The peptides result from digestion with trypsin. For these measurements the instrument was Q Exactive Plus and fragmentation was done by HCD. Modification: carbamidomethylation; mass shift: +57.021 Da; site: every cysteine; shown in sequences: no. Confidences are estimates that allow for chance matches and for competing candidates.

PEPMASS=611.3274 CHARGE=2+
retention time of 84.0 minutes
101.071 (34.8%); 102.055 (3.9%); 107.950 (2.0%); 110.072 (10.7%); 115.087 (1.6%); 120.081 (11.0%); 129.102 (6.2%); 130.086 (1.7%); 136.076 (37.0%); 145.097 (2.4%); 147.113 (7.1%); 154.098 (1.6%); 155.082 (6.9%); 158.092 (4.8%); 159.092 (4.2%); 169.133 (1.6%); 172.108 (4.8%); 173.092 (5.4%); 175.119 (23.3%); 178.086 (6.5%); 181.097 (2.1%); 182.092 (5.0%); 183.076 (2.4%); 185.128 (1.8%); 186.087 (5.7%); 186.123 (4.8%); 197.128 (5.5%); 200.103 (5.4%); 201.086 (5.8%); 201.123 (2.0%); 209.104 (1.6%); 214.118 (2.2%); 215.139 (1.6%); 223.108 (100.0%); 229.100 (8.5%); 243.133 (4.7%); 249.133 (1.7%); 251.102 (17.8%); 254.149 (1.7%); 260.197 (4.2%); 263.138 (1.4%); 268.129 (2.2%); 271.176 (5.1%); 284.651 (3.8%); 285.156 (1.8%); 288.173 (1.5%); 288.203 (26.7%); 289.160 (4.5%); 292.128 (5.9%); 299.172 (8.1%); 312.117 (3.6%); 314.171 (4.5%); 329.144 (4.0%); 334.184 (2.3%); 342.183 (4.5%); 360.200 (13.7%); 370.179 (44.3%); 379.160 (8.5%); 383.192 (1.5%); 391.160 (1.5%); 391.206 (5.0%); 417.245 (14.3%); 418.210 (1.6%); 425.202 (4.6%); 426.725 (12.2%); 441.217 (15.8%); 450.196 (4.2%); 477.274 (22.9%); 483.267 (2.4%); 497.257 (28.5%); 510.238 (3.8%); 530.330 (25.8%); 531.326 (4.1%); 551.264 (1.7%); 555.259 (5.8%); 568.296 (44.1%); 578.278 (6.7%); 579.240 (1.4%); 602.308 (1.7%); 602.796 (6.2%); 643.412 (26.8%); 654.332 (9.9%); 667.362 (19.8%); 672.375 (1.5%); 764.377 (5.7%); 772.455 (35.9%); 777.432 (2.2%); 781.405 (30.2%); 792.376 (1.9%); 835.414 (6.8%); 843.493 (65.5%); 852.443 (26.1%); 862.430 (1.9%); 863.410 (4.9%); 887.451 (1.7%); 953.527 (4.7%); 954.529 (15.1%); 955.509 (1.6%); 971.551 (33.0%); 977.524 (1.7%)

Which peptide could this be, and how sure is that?
SYQAEIIELR
Confidence: secure, 99%
Lower-ranked matches: nothing close

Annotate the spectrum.
101.071 (Imm-Q), 102.055 (Imm-E), 136.076 (Imm-Y), 158.092 (y1-NH3), 172.108 (internal QA-CO), 173.092 (internal AE-CO), 175.119 (y1), 183.076 (internal AE-H2O), 200.103 (internal QA), 201.086 (internal AE), 215.139 (internal EI-CO), 223.108 (a2), 243.133 (internal EI), 251.102 (b2), 271.176 (y2-NH3), 288.203 (y2), 292.128 (internal YQ), 314.171 (internal AEI), 329.144 (internal QAE), 379.160 (b3), 417.245 (y3), 450.196 (b4), 477.274 (y8-H2O²⁺), 530.330 (y4), 579.240 (b5), 643.412 (y5), 772.455 (y6), 843.493 (y7), 954.529 (y8-NH3), 971.551 (y8)